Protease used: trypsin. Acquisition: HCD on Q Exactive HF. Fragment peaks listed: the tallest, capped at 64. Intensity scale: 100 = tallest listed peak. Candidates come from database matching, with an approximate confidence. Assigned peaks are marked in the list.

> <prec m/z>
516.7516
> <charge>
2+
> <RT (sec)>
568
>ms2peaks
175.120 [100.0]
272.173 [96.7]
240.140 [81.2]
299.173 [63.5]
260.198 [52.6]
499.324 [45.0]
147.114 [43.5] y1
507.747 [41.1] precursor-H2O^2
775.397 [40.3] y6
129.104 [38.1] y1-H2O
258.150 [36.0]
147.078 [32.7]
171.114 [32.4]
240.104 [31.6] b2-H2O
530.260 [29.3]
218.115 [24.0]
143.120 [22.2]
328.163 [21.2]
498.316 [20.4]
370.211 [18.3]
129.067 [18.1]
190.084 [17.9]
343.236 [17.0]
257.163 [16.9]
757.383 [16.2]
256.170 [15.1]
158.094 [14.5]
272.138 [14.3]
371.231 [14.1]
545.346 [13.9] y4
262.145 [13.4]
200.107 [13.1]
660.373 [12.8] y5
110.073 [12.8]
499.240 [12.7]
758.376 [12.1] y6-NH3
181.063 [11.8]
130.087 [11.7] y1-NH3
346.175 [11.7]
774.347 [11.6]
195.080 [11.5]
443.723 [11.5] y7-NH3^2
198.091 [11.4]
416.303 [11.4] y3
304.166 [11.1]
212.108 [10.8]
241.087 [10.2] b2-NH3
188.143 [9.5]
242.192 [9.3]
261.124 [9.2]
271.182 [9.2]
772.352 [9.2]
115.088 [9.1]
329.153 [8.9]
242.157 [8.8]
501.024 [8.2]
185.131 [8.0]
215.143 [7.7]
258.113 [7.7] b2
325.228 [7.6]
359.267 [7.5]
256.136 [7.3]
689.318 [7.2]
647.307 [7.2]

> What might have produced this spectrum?
EQDDELRK
Conf.: almost certain

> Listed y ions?
y1, y3, y4, y5 and y6.

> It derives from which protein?
Plakophilin-3 (PKP3, Q9Y446), residues 414 to 421.

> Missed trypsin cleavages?
The enzyme failed to cut after R7, giving a count of 1.